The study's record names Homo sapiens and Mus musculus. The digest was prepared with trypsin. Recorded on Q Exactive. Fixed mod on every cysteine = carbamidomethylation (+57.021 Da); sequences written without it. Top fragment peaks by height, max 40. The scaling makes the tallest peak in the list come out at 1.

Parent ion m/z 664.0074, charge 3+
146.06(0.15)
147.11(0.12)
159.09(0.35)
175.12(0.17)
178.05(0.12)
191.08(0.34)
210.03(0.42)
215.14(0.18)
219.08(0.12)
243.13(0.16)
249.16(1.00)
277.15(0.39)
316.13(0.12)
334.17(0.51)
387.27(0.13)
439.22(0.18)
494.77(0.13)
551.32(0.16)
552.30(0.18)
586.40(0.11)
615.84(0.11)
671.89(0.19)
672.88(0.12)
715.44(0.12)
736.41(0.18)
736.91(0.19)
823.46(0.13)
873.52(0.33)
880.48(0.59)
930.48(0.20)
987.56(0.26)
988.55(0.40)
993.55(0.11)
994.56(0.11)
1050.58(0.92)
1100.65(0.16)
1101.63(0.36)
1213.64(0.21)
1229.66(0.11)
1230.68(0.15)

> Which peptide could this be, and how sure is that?
MSGGWELELNGTEAKLVR
Assignment confidence: 0.99
Other candidates: none close

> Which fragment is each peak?
159.09 imm W, 175.12 y1, 191.08 a2, 219.08 b2, 387.27 y3, 586.40 y5, 671.89 y12^2+, 715.44 y6, 736.41 y13^2+, 736.91 y13^2+ isotope, 873.52 y8, 987.56 y9, 1100.65 y10

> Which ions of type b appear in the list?
b2.

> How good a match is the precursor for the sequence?
The error is +0.7 ppm, given a calculated m/z of 664.0069.

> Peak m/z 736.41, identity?
m/z 736.41 is identified as y13^2+, representing the last 13 residues (ELELNGTEAKLVR), charge 2+.